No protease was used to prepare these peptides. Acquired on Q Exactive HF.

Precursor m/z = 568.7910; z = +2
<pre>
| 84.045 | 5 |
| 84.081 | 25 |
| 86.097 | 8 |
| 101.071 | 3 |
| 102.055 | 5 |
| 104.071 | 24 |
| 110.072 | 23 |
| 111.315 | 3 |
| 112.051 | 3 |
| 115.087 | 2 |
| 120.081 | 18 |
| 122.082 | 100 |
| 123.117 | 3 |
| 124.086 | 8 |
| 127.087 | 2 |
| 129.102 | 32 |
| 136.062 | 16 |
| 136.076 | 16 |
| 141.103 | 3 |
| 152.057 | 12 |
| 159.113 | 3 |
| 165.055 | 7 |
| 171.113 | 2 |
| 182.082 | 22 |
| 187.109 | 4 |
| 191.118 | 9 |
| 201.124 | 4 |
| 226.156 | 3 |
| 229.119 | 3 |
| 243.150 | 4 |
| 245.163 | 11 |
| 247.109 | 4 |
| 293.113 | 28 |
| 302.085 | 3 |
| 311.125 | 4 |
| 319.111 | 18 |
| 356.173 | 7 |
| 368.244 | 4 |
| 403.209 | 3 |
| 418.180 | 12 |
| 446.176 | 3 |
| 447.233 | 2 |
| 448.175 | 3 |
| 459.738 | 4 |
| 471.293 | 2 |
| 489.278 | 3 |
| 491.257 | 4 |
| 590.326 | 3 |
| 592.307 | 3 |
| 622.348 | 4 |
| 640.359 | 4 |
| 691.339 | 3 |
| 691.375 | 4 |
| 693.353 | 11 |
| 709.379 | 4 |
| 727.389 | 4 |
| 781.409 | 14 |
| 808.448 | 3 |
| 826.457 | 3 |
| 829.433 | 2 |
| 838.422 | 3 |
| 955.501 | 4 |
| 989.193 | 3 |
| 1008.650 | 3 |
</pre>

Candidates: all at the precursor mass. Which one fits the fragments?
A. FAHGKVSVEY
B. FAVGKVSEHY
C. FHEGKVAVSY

FAHGKVSVEY, option A.

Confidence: confident
Peak annotations: {"y1": 182.08, "y2": 311.13, "y7": 781.41, "y8^2+": 459.74, "b3": 356.17, "b6": 640.36, "b7": 727.39, "b8": 826.46, "b9": 955.50, "y2-H2O": 293.11, "b6-H2O": 622.35, "b7-H2O": 709.38, "b8-H2O": 808.45, "a2": 191.12, "imm E-H2O": 84.05, "imm K-NH3": 84.08, "imm E": 102.06, "imm H": 110.07, "imm F": 120.08, "imm Y": 136.08}